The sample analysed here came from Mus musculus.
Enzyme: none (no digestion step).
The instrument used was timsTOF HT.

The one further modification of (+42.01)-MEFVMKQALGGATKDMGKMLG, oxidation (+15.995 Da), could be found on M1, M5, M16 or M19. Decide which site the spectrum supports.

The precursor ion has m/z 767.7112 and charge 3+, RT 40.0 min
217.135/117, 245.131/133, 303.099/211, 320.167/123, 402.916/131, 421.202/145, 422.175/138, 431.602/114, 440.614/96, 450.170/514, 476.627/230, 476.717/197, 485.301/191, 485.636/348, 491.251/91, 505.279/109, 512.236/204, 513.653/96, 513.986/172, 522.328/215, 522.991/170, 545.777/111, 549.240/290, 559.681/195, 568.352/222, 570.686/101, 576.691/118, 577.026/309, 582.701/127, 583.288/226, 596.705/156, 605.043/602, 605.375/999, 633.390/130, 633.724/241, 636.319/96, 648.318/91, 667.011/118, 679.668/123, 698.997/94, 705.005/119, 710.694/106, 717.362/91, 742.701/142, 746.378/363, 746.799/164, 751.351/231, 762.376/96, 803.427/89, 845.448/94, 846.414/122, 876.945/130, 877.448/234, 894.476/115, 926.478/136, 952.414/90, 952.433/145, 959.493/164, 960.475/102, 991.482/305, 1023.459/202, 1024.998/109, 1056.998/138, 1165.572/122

It is M5, and not M1, that fits b2 at 303.099, b3 at 450.170 and b4 at 549.240. Take b8^2 at 512.236, y12^2 at 583.288 and y7 at 751.351: this evidence fits M5 and not M16. b8^2 at 512.236, y12^2 at 583.288 and y7 at 751.351 can be explained by M5 but not by M19. Assigned site M5: (+42.01)-MEFVM(+15.99)KQALGGATKDMGKMLG.

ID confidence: 0.99
Marked peaks: 320.17: y3 | 505.28: y5 | 636.32: y6 | 751.35: y7 | 1165.57: y12 | 583.29: y12^2 | 803.43: y16^2 | 876.95: y17^2 | 926.48: y18^2 | 667.01: y19^3 | 303.10: b2 | 450.17: b3 | 549.24: b4 | 952.43: b7 | 476.72: b7^2 | 1023.46: b8 | 512.24: b8^2 | 991.48: b18^2 | 1057.00: b19^2 | 545.78: y11-H2O^2 | 894.48: y18-CH4SO^2 | 422.18: a3 | 746.38: prec-CH4SO^3 | 877.45: y17^2 isotope